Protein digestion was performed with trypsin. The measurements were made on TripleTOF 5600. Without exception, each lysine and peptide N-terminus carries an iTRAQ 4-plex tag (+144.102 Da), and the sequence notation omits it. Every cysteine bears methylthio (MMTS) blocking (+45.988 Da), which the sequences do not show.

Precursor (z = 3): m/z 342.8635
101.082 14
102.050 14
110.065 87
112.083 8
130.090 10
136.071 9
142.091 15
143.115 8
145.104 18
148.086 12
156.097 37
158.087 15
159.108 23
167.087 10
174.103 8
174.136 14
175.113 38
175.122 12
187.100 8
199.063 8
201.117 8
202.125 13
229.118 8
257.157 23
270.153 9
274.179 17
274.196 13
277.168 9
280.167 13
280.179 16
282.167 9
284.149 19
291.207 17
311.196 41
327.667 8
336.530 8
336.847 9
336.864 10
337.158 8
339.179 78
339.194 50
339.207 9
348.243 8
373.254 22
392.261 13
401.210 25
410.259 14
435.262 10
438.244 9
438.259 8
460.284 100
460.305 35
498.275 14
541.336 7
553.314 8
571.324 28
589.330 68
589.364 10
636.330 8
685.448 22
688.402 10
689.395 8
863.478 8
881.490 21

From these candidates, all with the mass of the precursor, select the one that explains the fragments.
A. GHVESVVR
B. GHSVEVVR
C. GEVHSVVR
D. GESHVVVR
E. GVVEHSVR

A, which is GHVESVVR. b and y ion matches: 9 for A, 5 for B, 5 for C, 3 for D and 2 for E.

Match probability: 95%
Assigned peaks:
174.14: a1
175.12: y1
257.16: y2-NH3
284.15: b4(2+)
311.20: a2
327.67: b5(2+)
336.86: precursor-H2O(3+)
339.19: b2
373.25: y3
410.26: a3
438.26: b3
460.28: y4
571.32: y5-H2O
589.33: y5
636.33: b5-H2O
688.40: y6